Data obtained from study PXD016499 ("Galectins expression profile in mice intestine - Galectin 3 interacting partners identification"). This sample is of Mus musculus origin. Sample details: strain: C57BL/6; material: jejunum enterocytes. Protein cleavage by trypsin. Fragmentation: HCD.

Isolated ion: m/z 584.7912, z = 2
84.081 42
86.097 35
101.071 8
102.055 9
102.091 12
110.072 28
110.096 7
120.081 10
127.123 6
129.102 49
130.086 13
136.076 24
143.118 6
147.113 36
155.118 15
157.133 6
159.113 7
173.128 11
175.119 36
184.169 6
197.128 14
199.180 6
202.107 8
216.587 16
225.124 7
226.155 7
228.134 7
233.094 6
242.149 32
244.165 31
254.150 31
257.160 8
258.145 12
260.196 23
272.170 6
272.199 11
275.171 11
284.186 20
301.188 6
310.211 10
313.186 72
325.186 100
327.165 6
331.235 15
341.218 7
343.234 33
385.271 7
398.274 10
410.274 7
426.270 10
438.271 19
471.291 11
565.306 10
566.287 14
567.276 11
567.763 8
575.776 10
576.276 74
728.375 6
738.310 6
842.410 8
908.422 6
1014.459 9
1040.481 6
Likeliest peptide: no reliable match
Observed mass: 1167.568 Da